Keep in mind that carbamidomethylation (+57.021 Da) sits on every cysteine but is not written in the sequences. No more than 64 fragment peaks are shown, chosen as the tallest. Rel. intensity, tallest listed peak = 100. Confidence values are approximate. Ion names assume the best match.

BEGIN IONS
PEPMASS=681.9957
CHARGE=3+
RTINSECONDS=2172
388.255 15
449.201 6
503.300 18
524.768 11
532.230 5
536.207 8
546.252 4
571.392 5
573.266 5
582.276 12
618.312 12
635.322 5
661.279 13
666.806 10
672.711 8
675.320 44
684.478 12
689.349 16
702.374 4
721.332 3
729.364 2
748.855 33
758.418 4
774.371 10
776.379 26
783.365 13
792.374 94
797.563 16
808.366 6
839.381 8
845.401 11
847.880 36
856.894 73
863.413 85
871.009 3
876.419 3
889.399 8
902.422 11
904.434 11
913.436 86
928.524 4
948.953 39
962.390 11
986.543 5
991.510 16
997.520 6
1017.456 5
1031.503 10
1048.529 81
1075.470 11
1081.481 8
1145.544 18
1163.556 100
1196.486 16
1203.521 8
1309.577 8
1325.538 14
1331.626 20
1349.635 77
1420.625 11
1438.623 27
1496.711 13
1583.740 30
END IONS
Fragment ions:
  388.255 y3
  524.768 y10^2
  582.276 y11^2
  618.312 y5
  666.806 y12-NH3^2
  675.320 y12^2
  689.349 y6
  748.855 y13^2
  776.379 y7
  783.365 y14-H2O^2
  792.374 y14^2
  845.401 y8-H2O
  847.880 y15-H2O^2
  856.894 y15^2
  863.413 y8
  904.434 y16-H2O^2
  913.436 y16^2
  948.953 y17^2
  991.510 y9
  1031.503 y10-NH3
  1048.529 y10
  1145.544 y11-H2O
  1163.556 y11
  1331.626 y12-H2O
  1349.635 y12
  1496.711 y13
  1583.740 y14
Sequence: FALESFWDGKSSADDLQK
Match probability: 99%
PTMs: none
Calculated mass: 2042.9585 Da
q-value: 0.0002
Residues whose order the peaks leave open: L16-K18

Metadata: Source organism: Arabidopsis thaliana. The sample: material: rosette leaf, StrepTactin affinity eluate. Enzyme used for proteolysis: trypsin. The instrument used was Q Exactive.